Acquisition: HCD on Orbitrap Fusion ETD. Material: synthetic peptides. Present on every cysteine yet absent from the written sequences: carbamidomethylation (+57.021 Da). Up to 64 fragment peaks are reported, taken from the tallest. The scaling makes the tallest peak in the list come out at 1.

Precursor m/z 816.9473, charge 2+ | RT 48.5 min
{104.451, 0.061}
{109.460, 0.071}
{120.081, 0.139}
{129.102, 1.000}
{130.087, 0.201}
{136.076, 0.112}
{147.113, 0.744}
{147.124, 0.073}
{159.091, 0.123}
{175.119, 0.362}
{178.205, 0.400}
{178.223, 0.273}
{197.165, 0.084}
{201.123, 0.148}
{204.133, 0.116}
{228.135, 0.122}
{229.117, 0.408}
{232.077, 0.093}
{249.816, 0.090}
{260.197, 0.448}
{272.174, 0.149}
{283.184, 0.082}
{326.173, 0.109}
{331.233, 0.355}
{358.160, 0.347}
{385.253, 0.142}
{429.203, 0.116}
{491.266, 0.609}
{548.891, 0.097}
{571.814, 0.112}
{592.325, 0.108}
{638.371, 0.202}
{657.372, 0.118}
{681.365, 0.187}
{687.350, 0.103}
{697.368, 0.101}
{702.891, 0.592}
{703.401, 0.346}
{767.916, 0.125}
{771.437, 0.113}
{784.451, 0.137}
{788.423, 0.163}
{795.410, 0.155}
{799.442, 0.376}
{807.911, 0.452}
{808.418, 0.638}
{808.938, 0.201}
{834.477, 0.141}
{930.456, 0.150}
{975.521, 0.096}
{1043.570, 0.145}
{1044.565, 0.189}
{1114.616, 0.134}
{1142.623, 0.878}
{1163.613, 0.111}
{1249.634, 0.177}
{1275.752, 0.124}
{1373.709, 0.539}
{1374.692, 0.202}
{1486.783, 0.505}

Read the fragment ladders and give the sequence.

The precursor's neutral mass is 1631.880 Da, given m/z 816.9473 and charge 2+.

Take water plus a proton (19.018) as the start and read the y series from the C-terminus:
y1 147.113: +128.095 = K
y2 260.197: +113.084 = L/I
y3 331.233: +71.036 = A
y4 491.266: +160.033 = C(+57.02)
y6 703.401: +212.135 = maybe L/I + V; order not shown
End of the y ladder to MH+: 929.49 = unidentified residues

b series, read from the N-terminus, starting from a proton (1.007):
b2 229.117: +228.110 = maybe D + L/I, or E + V, or M + P; order not shown
b3 358.160: +129.043 = E
b4 429.203: +71.043 = A
b(n) 799.442: +370.239 = unidentified residues
b(n) 1043.570: +244.128 = maybe F + P, or L/I + M; order not shown
b(n) 1142.623: +99.053 = V
b(n) 1373.709: +231.086 = maybe A + C(+57.02); order not shown
b(n) 1486.783: +113.074 = L/I
Subtract the last b ion from the whole peptide (MH+, less water): 128.09 = K

Across the two ladders, b 799.442 to the complement of y 703.401: 131.05 = M
Across the two ladders, b 1043.570 to the complement of y 703.401: 113.08 = L/I

So far the sequence reads <gap 228.110>EA<gap 370.239>MLVCALK, with masses in place of the unread parts. L is written for L/I.

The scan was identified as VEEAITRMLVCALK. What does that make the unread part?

Gap 228.110 -> VE (228.111)
Gap 370.239 -> ITR (370.233)
Total: 1631.874 Da calculated, 1631.880 Da from the precursor.

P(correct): 0.99
Interpreted peaks: 129.102 (y1-18) | 130.087 (y1-17) | 147.113 (y1) | 201.123 (a2) | 229.117 (b2) | 232.077 (CA internal) | 260.197 (y2) | 331.233 (y3) | 358.160 (b3) | 429.203 (b4) | 491.266 (y4) | 571.814 (b10^2) | 638.371 (y11^2) | 687.350 (b12^2) | 702.891 (y12^2) | 703.401 (y6) | 771.437 (a7) | 799.442 (b7) | 808.418 (prec-17^2) | 834.477 (y7) | 930.456 (b8) | 1043.570 (b9) | 1044.565 (b9 iso1) | 1114.616 (a10) | 1142.623 (b10) | 1275.752 (y11) | 1373.709 (b12) | 1374.692 (b12 iso1) | 1486.783 (b13)